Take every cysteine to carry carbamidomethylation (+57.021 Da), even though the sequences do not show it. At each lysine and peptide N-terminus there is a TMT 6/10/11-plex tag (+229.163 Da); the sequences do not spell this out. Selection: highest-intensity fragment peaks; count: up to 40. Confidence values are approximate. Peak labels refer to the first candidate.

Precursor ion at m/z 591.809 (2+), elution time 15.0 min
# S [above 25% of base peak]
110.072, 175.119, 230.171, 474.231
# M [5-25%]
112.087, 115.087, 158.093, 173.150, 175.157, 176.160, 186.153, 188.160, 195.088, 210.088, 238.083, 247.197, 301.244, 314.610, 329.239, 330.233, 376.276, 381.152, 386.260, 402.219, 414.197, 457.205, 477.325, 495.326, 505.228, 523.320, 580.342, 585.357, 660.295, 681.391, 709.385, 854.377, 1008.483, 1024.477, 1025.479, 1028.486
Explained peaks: immonium H at 110.072, immonium R-NH3 at 112.087, y(1)-NH3 at 158.093, y(1) at 175.119, GH internal at 195.088, tag ion at 230.171, a(1) at 301.244, b(1) at 329.239, GHGE internal at 381.152, b(2) at 386.260, y(4)-NH3 at 457.205, y(4) at 474.231, a(3) at 495.326, b(3) at 523.320, b(4) at 580.342, y(6) at 660.295, a(5) at 681.391, b(5) at 709.385, y(8) at 854.377
Candidate: VGHGEPSDR, 0.99
PTMs: only the fixed ones; Molecular formula: C46[13C]4H80N15[15N]O17; Theoretical neutral mass: 1181.5992 Da; Explained intensity: 71%; Backbone bonds with an ion: 6 of 8

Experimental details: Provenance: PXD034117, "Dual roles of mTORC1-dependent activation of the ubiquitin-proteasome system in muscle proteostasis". The sample was obtained from Mus musculus. Sample details: material: skeletal muscle. The protease used was trypsin. Which instrument? Q Exactive HF.